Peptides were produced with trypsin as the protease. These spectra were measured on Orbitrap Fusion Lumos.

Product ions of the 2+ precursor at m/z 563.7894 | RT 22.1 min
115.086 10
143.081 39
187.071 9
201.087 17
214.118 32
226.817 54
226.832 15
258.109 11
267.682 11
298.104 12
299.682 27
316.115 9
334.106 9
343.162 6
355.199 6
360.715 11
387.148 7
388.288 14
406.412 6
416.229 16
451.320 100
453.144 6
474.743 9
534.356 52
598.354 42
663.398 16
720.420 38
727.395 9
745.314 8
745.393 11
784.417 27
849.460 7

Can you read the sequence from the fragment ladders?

Precursor m/z 563.7894 at 2+ works out to 1125.564 Da neutral mass.

y ions in order from the C-terminus, measured from water plus a proton (19.018):
y1 451.320: +432.302 = K(+304.21)
y2 598.354: +147.034 = M(+15.99)
y3 727.395: +129.041 = E
y4 784.417: +57.022 = G
From: last y ion; to: whole peptide (MH+); difference: 342.15 = a stretch that the mass alone does not identify

Beginning at a proton (1.007), read the b ions from the N-terminus:
b2 143.081: +142.074 = tentatively A + A
b3 214.118: +71.037 = A
b4 343.162: +129.044 = E

The steps fix [142.074]AEGEM[+15.9949]K[+304.2071], where a mass stands for residues that they leave open.

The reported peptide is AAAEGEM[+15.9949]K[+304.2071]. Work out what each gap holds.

AA accounts for the 142.074 gap (calc. 142.074).
Total: 1125.566 Da calculated, 1125.564 Da from the precursor.

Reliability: 0.99
Peak annotations: y1 = 451.32, y2 = 598.35, y3 = 727.40, y4 = 784.42, b2 = 143.08, b3 = 214.12, b4 = 343.16, y2-CH4SO = 534.36, y3-CH4SO = 663.40, y4-CH4SO = 720.42, y5-CH4SO = 849.46, a2 = 115.09, int. EG = 187.07, int. AE = 201.09, int. AEG = 258.11, int. EGE-H2O = 298.10, int. EGE = 316.12, int. GEM[+15.9949] = 334.11, int. AEGE = 387.15